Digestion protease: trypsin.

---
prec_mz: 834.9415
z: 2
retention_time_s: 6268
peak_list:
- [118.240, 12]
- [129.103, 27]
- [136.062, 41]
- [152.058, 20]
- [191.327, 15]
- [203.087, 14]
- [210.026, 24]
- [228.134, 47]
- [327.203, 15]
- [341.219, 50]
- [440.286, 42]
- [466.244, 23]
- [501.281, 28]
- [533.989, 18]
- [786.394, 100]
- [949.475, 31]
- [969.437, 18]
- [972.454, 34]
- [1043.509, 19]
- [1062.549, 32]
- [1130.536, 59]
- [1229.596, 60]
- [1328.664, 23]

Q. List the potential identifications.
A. GGILVVSAADGPMPQTR
Confidence: very strong
Next best: none found

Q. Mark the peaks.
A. 501.281 y4+; 786.394 y7+; 972.454 y9+; 1043.509 y10+; 1130.536 y11+; 1229.596 y12+; 1328.664 y13+; 228.134 b3+; 341.219 b4+; 440.286 b5+

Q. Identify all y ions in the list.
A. y4, y7, y9, y10, y11, y12 and y13.

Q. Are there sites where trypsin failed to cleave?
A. No, none.

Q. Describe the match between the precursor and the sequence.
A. Since the calculated m/z is 834.9405, the error works out to +1.2 ppm.

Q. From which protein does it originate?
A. Elongation factor Tu (tuf, P64028), residues 101 to 117.